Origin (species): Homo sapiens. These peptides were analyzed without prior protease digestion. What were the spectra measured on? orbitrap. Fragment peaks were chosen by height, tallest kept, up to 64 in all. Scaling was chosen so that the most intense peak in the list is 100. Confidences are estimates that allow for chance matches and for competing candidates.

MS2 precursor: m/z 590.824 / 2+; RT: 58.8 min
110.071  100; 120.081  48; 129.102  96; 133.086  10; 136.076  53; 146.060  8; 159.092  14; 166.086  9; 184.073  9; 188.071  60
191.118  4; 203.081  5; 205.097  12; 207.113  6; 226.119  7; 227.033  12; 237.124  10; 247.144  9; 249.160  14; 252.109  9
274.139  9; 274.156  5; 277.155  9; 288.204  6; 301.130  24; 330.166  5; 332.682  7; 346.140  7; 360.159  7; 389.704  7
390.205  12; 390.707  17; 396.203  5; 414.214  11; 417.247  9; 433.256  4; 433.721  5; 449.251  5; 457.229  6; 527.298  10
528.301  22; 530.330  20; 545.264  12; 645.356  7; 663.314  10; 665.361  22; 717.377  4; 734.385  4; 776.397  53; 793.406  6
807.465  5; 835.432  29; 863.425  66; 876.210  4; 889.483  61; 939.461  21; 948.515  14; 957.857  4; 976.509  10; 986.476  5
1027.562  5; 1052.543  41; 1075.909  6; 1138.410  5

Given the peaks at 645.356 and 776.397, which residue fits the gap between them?
With a residue mass of 131.040, methionine (M) matches the gap of 131.041.

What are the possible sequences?
KYIMDLERL
Reliability: 0.99
Also possible: -

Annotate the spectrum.
immonium Y (136.076); b2-H2O (274.156); y2 (288.204); internal IMD (360.159); y3 (417.247); y4 (530.330); y5 (645.356); y6 (776.397); y7 (889.483); y8 (1052.543)

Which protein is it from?
Tyrosine-protein kinase JAK3 (JAK3, P52333), residues 237 to 245.